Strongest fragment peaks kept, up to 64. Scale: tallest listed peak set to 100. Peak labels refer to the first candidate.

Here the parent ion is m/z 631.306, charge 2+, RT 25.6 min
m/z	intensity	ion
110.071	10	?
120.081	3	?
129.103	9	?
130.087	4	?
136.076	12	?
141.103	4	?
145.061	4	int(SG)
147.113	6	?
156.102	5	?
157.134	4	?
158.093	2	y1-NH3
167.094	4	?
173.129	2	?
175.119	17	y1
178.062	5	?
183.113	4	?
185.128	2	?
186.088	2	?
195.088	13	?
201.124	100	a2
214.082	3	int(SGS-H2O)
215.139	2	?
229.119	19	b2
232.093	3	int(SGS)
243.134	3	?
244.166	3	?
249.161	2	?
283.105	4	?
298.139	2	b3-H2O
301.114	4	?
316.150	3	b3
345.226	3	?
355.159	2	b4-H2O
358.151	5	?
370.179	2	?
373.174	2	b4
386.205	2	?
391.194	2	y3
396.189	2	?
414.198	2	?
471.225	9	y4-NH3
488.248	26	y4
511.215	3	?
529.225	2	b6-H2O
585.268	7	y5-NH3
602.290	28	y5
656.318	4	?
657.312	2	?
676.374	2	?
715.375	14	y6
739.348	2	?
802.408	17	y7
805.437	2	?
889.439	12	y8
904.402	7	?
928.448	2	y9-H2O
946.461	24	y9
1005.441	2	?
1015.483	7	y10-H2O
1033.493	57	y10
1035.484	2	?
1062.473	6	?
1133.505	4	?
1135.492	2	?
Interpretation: DISGSSINPSER
Estimated confidence: very strong
Close rivals: none
Theoretical neutral mass: 1260.5946 Da
Share of listed intensity explained: 70%
Cleavages seen: 9 of 11
Precursor neutral mass: 1260.597 Da

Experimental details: Peptides were generated by digestion with trypsin. The spectra were recorded with HCD fragmentation.